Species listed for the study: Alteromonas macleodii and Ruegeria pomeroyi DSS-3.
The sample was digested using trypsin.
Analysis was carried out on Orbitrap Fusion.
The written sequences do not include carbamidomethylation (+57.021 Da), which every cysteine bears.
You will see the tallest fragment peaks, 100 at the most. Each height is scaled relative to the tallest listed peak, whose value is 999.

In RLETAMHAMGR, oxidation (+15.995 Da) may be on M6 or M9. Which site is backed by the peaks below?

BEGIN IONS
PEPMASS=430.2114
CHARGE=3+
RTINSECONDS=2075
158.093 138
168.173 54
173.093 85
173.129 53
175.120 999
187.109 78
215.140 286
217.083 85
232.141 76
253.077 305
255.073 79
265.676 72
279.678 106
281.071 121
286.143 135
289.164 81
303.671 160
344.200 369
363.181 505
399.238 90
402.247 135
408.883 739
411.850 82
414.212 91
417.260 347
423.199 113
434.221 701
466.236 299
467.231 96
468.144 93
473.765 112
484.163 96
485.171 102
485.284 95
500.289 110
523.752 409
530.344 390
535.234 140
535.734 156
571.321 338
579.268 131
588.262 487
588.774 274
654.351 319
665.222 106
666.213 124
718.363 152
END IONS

y3 at 363.181, y4 at 434.221 and b6 at 718.363: consistent with M6, not with M9. Modification site M6, peptide RLETAM[Oxidation]HAMGR.

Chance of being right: 99%
Ions assigned: 158.09 is y1-NH3, 175.12 is y1, 232.14 is y2, 286.14 is y5²⁺, 363.18 is y3, 399.24 is b3, 408.88 is precursor-CH4SO³⁺, 434.22 is y4, 500.29 is b4, 571.32 is b5, 718.36 is b6